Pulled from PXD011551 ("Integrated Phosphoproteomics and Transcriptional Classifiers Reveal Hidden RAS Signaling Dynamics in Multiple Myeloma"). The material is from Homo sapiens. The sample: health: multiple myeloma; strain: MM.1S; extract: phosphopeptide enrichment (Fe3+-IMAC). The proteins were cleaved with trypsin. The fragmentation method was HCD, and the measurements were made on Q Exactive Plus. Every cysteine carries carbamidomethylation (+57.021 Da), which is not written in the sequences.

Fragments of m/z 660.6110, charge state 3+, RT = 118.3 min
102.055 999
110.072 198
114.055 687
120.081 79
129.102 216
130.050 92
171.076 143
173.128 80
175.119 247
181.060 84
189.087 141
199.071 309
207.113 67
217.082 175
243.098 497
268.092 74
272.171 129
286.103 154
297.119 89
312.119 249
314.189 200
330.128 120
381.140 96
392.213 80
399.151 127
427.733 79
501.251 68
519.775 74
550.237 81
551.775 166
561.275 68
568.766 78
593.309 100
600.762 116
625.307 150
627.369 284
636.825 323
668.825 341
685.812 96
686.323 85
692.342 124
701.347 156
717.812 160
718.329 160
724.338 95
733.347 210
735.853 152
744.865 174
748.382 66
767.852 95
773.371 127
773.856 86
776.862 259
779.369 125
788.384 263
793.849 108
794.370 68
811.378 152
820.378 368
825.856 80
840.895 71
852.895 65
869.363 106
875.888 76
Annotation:
y1 +R: 175.119
y5: 627.369
y5++: 314.189
y6 +S(+79.97): 794.370
y9++ +M(+15.99)AS: 550.237
y10++ +T: 600.762
y12++ +SF: 717.812
y14++ +SE: 825.856
y15++ +S: 869.363
b1 +(+42.01)-A: 114.055
b2 +E: 243.098
b3 +S: 330.128
y7-H3PO4++: 392.213
y8-H3PO4++: 427.733
y9-H3PO4++: 501.251
y10-H3PO4++: 551.775
y10-CH4SO++: 568.766
y11-H3PO4++: 625.307
y12-H3PO4++: 668.825
y12-CH4SO++: 685.812
y13-H3PO4++: 733.347
y14-H3PO4++: 776.862
y14-CH4SO++: 793.849
y15-H3PO4++: 820.378
b3-H2O: 312.119
b4-H2O: 399.151
int. ES-CO: 189.087
int. ES-H2O: 199.071
int. ES: 217.082
E immonium: 102.055
F immonium: 120.081
Sequence: (+42.01)-AESSESFTM(+15.99)ASS(+79.97)PAQRR (0.85); else (+42.01)-AESSESFTM(+15.99)AS(+79.97)SPAQRR (0.15)
Formula: C76H123N24O34PS; Theoretical neutral mass: 1978.8092 Da; Share of listed intensity explained: 62%; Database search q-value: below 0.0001; From protein: DNA replication licensing factor MCM2 (MCM2, P49736); Position in protein: 2-18; Neutral mass: 1978.811 Da; Stretches of unproven order: S4-E5, S6-F7, M9-S11, P13-R16